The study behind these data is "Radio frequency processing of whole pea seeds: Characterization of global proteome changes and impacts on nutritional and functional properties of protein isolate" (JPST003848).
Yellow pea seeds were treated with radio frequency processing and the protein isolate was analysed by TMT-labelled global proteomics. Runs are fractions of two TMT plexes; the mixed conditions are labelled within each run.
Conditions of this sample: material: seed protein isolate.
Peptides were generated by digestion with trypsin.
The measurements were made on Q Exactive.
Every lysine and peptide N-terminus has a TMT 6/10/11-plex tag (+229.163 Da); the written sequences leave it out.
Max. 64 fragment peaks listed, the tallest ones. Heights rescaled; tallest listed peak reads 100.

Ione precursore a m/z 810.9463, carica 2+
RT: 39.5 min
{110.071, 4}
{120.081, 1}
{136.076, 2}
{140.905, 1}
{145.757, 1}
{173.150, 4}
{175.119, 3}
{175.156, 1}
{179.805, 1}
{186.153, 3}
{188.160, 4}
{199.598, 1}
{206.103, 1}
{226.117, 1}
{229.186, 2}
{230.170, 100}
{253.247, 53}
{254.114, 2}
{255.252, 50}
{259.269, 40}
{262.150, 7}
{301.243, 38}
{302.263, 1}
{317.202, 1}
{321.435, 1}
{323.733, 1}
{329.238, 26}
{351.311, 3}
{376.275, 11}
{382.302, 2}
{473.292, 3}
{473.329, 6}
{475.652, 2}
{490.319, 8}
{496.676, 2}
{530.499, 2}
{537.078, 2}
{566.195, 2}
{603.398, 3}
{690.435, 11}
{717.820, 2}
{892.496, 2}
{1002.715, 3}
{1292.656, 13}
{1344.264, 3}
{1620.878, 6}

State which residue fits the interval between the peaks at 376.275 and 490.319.
Delta = 114.044; match: asparagine (N) (residue mass 114.043).

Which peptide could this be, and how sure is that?
1) VPSSESDSLNK | 0.99

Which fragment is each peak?
mz,ion
376.275,y1
490.319,y2
603.398,y3
690.435,y4
892.496,y6
1292.656,y10
329.238,b1
473.292,y2-17
301.243,a1
1620.878,p
230.170,whole tag